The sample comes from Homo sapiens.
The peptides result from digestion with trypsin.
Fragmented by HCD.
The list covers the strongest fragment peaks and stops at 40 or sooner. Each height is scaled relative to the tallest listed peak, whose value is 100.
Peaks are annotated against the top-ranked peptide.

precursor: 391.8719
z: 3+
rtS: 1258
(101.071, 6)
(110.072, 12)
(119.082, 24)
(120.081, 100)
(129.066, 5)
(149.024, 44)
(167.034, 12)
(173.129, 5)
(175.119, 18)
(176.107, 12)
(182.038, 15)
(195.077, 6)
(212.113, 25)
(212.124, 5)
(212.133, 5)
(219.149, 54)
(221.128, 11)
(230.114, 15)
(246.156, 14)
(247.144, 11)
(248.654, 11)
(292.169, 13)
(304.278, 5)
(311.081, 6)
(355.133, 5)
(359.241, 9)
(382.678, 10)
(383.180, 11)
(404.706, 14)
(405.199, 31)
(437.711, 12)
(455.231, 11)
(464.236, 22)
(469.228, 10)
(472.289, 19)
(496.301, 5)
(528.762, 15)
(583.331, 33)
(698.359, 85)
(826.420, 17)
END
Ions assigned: {"imm F": 120.08, "y6": 698.36, "a2": 219.15, "y5": 583.33, "y7-NH3++": 405.20, "y8++": 464.24, "y1": 175.12, "y7": 826.42, "int. TQ": 230.11, "y9-H2O++": 528.76, "y2": 246.16, "y7-H2O++": 404.71, "y5++": 292.17, "imm H": 110.07, "y4++": 248.65, "b2": 247.14, "y8-H2O++": 455.23, "y3": 359.24, "imm Q": 101.07, "y4": 496.30}
Matches:
  VFTQN[Deamidated]SHLAR	98%
PTMs: deamidation on N5; Monoisotopic mass: 1172.5938 Da; Error: +0.0 ppm; Protein match: Zinc finger protein 347 (ZNF347, Q96SE7); Species: Homo sapiens; Order not shown by the fragments: V1-F2